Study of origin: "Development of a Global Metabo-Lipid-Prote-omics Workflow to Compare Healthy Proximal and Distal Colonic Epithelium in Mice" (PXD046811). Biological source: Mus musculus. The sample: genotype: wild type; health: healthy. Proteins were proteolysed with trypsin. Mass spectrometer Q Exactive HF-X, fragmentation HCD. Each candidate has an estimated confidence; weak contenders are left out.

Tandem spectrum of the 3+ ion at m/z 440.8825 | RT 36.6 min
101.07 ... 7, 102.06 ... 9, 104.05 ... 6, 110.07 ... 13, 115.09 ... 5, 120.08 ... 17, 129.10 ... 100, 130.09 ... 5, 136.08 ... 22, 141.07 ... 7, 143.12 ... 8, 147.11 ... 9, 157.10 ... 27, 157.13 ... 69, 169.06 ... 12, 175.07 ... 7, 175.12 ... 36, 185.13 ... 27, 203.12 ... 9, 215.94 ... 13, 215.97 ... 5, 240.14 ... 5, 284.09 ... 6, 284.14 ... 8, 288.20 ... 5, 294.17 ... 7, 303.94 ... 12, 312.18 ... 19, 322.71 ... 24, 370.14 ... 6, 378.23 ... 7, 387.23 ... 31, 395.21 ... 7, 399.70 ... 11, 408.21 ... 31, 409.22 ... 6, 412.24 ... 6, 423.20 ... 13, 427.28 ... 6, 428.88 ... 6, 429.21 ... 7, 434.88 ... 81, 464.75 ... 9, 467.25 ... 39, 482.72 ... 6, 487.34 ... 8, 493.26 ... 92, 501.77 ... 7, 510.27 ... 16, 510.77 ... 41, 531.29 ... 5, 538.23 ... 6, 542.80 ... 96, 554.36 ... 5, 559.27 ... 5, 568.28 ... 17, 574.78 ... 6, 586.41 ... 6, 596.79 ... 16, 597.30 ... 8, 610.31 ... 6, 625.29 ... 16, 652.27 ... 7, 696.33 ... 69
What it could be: {"QGDSC[+57.0215]ESIIRR": "almost certain, 99%"}
PTMs: carbamidomethylation on C5
Precursor mass error: +0.4 ppm
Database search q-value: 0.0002
Fragment assignments:
  434.88 precursor-H2O^3
  510.77 y8^2
  467.25 y7^2
  175.12 y1
  387.23 y6^2
  322.71 y5^2
  568.28 y9^2
  596.79 y10^2
  169.06 b2-NH3
  102.06 imm E
  378.23 y6-H2O^2
  101.07 a1
  284.09 b3-NH3
  427.28 y3-NH3
  370.14 b4-H2O
  559.27 y9-H2O^2